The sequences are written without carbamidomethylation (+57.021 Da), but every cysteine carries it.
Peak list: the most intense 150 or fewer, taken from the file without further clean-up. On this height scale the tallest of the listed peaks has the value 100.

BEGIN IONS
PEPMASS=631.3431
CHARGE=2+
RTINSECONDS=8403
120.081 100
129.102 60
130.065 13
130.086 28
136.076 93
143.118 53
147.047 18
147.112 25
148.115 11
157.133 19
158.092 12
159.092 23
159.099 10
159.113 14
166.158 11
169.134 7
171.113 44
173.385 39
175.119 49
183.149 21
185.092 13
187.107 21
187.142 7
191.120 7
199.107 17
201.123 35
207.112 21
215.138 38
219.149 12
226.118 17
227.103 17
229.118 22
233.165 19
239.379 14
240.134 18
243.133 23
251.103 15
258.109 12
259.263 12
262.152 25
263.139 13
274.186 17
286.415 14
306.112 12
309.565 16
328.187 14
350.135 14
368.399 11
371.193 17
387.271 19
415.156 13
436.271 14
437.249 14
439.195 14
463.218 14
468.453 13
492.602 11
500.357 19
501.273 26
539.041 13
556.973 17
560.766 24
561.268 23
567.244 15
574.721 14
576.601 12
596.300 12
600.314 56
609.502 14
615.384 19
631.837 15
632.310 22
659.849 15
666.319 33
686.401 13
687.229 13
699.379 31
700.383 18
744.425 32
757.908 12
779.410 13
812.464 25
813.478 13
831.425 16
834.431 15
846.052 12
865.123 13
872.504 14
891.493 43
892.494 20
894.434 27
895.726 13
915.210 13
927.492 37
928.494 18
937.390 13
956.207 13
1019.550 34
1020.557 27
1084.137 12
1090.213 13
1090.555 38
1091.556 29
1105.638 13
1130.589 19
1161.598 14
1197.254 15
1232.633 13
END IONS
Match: IEQFEDLLVR
Match confidence: possible, 50%
Not ruled out: LEQFEDLLVR - possible, 50%
Mass alone cannot separate the I and L versions.
Measured neutral mass: 1260.672 Da
Peak identities for the first candidate:
120.081 immonium F
175.119 y_1
891.493 y_7
215.138 a_2
1019.550 y_8
744.425 y_6
1020.557 y_8 isotope
501.273 y_8-H2O++
243.133 b_2
892.494 y_7 isotope
387.271 y_3
500.357 y_4
1130.589 y_9-H2O
615.384 y_5
371.193 b_3
274.186 y_2
437.249 y_7-H2O++
158.092 y_1-NH3

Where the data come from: Sample conditions: organism: human gut microbiota; material: fecal microbes (stool). The sample was digested using trypsin. The fragmentation method was HCD, and the measurements were made on Orbitrap Fusion.